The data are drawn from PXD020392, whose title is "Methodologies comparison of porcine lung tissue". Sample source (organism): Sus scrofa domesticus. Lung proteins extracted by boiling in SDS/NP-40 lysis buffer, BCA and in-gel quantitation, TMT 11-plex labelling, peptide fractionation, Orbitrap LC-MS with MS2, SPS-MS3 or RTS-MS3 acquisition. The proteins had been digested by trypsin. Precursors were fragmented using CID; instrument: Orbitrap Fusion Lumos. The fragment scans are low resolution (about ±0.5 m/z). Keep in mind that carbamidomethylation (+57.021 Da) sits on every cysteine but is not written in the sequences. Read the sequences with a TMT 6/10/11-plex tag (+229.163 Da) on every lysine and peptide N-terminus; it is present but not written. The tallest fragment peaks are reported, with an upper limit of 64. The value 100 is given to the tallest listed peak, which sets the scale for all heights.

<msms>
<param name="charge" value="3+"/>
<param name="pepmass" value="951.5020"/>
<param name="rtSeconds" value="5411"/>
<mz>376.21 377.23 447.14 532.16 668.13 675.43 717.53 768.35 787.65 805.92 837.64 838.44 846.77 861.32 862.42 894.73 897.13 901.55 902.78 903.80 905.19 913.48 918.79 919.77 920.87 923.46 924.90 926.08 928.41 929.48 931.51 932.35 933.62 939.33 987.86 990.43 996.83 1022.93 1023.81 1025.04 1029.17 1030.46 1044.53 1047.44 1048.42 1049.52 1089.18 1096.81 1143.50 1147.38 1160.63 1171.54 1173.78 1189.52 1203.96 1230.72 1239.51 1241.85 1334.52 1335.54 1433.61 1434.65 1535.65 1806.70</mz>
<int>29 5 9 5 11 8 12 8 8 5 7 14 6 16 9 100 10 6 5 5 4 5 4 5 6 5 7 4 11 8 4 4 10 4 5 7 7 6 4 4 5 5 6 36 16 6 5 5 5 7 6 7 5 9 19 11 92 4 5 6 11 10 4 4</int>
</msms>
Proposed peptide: AEISNAIDQYVTGTIGEGEDLAK
Estimated confidence: 99%
Formula: C118[13C]8H204N28[15N]2O44 | Monoisotopic mass: 2851.4857 Da | Precursor mass error: -0.5 ppm | Explained intensity: 63% | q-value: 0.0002 | Residues the ladder does not order: A1-I7, D8-Q9, T12-T14, G18-E19, D20-L21
Peak annotations: y1 (376.21), y1 13C (377.23), y2 (447.14), y4 (675.43), b11++ (717.53), b14++ (846.77), y6 (861.32), y6 13C (862.42), b15-H2O++ (894.73), y15-NH3++ (897.13), b7 (928.41), y7 (990.43), y8-NH3 (1030.46), y8 (1047.44), y8 13C (1048.42), y9 (1160.63), b9 (1171.54), b21++ (1203.96), b22++ (1239.51), b10 (1334.52), b11 (1433.61), b11 13C (1434.65)